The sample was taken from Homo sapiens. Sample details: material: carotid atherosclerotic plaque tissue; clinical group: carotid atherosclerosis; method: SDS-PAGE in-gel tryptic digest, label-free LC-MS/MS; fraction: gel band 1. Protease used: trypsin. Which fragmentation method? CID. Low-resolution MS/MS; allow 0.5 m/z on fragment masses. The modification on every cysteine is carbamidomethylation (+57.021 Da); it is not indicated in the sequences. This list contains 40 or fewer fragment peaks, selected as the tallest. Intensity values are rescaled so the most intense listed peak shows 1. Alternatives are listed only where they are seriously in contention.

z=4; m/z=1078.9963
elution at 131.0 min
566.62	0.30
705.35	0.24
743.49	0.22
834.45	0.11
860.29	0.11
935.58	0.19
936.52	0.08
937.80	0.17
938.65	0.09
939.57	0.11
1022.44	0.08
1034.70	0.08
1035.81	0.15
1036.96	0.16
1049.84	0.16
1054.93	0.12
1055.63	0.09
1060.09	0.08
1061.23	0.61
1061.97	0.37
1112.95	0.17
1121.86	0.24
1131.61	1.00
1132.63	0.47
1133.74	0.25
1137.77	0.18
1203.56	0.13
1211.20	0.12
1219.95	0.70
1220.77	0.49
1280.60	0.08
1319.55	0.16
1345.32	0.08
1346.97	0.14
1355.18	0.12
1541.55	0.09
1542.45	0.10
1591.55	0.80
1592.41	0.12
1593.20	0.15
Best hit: no reliable match